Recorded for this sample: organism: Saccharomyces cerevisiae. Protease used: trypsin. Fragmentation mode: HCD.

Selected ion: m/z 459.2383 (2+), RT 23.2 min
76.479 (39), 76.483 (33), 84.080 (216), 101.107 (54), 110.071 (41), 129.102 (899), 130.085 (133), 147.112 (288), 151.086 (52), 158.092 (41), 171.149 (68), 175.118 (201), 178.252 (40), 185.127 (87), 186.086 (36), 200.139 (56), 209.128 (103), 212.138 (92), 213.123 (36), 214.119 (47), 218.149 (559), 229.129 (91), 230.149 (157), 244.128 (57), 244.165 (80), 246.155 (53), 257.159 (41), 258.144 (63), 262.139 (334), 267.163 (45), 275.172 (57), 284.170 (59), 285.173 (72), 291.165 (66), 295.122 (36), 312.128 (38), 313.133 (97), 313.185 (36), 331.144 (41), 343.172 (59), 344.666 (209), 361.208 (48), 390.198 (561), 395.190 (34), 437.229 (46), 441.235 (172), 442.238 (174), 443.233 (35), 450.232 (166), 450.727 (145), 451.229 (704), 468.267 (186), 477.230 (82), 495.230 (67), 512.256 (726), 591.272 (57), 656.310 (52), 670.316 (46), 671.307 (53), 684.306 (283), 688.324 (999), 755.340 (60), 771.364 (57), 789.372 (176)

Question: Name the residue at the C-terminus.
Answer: The residue is lysine (K).

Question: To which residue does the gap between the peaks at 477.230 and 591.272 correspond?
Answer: Gap 114.042: asparagine (N), residue mass 114.043.

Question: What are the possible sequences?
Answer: KTPNGEGSK [secure, 99%]

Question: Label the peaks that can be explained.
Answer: 147.112 y1; 291.165 y3; 477.230 y5; 591.272 y6; 688.324 y7; 344.666 y7^2; 789.372 y8; 395.190 y8^2; 230.149 b2; 771.364 b8; 129.102 y1-H2O; 130.085 y1-NH3; 670.316 y7-H2O; 212.138 b2-H2O; 213.123 b2-NH3; 101.107 a1; 450.232 precursor-H2O^2; 450.727 precursor-NH3^2; 84.080 imm K-NH3

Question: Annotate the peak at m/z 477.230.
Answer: It is y5 at m/z 477.230: the last 5 residues (GEGSK), charge 1+.

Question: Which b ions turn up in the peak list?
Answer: b2 and b8.